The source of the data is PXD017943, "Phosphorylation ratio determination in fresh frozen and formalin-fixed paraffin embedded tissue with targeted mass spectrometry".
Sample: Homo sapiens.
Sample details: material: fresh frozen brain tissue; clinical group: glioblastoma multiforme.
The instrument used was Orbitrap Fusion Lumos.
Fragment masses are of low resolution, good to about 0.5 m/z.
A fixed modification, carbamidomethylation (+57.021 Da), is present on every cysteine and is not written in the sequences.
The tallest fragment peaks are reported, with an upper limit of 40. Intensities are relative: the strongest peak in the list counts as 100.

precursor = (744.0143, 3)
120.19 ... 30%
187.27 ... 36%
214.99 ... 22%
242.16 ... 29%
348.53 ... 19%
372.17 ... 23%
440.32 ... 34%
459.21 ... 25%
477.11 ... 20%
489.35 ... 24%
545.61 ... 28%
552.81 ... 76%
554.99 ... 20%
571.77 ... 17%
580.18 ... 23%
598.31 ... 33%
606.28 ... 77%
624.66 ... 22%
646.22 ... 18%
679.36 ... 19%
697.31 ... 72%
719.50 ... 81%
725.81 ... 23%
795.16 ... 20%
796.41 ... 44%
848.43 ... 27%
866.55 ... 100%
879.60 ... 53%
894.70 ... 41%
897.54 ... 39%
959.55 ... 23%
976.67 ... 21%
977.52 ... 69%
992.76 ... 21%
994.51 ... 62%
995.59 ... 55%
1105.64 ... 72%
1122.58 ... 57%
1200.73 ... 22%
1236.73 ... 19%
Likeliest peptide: T[Phospho]GSPGSEVVTLQQFLEESNK
Probability: 40%
Next best: TGS[Phospho]PGSEVVTLQQFLEESNK (40%); TGSPGS[Phospho]EVVTLQQFLEESNK (20%)
Protein match: Girdin (CCDC88A, Q3V6T2) | Organism: Homo sapiens
Interpreted peaks (best match):
- 477.11: y4
- 606.28: y5
- 719.50: y6
- 866.55: y7
- 994.51: y8
- 1122.58: y9
- 795.16: b8
- 894.70: b9
- 554.99: b11++
- 1236.73: b12
- 459.21: y4-H2O
- 848.43: y7-H2O
- 598.31: b7-H3PO4
- 697.31: b8-H3PO4
- 796.41: b9-H3PO4
- 897.54: b10-H3PO4
- 489.35: b10-H2O++
- 976.67: b18-H2O++ or y8-H2O
- 120.19: F immonium